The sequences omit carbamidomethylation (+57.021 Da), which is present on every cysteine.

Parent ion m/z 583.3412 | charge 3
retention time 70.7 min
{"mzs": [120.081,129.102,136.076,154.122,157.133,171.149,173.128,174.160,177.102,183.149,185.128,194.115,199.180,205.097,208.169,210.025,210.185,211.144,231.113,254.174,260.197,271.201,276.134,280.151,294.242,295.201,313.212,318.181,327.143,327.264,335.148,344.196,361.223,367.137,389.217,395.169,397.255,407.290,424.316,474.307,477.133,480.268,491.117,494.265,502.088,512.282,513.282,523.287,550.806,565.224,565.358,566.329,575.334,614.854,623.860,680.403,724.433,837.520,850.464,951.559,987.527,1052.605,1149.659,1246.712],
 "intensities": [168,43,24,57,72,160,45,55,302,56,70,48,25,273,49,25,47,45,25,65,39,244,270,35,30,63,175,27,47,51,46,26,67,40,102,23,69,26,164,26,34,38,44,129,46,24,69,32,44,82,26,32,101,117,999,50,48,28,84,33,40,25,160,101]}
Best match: GFAILPPTNIVLDHLK
How sure: very high
Next best: n/a
Chemical formula: C83H134N20O21
Monoisotopic mass: 1747.0032 Da
Precursor mass error: -0.8 ppm
Species: Candida albicans
Precursor neutral mass: 1747.002 Da
Stretches of unproven order: G1-F2, V11-L12, L15-K16
Interpreted peaks:
260.20  y2
397.26  y3
512.28  y4
724.43  y6
837.52  y7
951.56  y8
1052.61  y9
1149.66  y10
575.33  y10²⁺
1246.71  y11
623.86  y11²⁺
680.40  y12²⁺
205.10  b2
276.13  b3
389.22  b4
129.10  y1-H2O
566.33  y10-H2O²⁺
614.85  y11-H2O²⁺
177.10  a2
361.22  a4
157.13  int(AI-CO)
183.15  int(LP-CO)
185.13  int(AI)
211.14  int(LP)
523.29  int(PPTNI)
120.08  F immonium

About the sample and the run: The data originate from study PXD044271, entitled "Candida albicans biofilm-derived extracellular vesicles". The biological material was derived from Candida albicans. Experimental condition: strain: SC5314; material: biofilm-derived extracellular vesicles; medium: RPMI 1640 with HEPES; time: 48 h biofilm growth. The digest was prepared with trypsin. For these measurements the instrument was Q Exactive HF.